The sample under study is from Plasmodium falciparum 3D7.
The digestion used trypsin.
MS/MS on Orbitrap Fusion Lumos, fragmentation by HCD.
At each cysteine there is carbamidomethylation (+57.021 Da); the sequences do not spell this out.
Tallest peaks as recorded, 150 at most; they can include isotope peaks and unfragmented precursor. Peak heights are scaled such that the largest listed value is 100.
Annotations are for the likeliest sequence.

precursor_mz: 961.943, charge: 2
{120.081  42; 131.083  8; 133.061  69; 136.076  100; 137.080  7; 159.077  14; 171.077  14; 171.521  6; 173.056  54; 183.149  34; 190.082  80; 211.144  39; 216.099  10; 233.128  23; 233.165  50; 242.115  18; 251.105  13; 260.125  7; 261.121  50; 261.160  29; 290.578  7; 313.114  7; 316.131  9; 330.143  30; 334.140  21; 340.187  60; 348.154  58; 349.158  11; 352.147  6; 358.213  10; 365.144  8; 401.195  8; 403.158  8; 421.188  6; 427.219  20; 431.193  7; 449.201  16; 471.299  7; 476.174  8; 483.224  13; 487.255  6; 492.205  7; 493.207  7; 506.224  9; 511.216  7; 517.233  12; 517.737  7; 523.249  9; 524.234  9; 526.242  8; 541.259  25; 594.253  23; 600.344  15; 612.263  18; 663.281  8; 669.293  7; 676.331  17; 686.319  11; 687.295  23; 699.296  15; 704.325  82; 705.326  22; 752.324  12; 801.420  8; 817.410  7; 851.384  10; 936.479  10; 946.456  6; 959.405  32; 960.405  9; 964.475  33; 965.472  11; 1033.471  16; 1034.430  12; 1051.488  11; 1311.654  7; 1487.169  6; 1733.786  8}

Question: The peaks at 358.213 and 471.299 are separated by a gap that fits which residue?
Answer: Gap: 113.086 | Match: leucine or isoleucine (L/I) | Residue mass: 113.084

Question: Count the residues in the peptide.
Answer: Its length is 17 residues.

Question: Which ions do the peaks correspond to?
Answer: 133.061 [y1+], 190.082 [y2+], 261.121 [y3+], 348.154 [y4+], 449.201 [y5+], 612.263 [y6+], 699.296 [y7+], 959.405 [y9+], 261.160 [b2+], 358.213 [b3+], 471.299 [b4+], 600.344 [b5+], 801.420 [b7+], 964.475 [b8+], 1311.654 [b11+], 1733.786 [b15+], 173.056 [y2-NH3+], 330.143 [y4-H2O+], 431.193 [y5-H2O+], 594.253 [y6-H2O+], 946.456 [b8-H2O+], 233.165 [a2+], 936.479 [a8+], 131.083 [int(SA-CO)], 159.077 [int(SA)], 183.149 [int(LP-CO)], 211.144 [int(LP)], 216.099 [int(SAG)], 242.115 [int(TSA-H2O)], 251.105 [int(YS)], 260.125 [int(TSA)], 340.187 [int(PLE)], 365.144 [int(SNY)], 427.219 [int(PLES)], 511.216 [int(YPYS)], 541.259 [int(PLESN)], 704.325 [int(PLESNY)], 120.081 [imm F], 136.076 [imm Y], 137.080 [imm Y 13C], 349.158 [y4+ 13C], 705.326 [int(PLESNY) 13C], 960.405 [y9+ 13C], 965.472 [b8+ 13C]

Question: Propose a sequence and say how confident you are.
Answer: FLPLESNYPYSYTSAGN (confidence 0.99)

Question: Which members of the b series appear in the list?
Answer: b2, b3, b4, b5, b7, b8, b11 and b15.

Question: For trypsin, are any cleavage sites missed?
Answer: It has none.

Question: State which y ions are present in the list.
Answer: y1, y2, y3, y4, y5, y6, y7 and y9.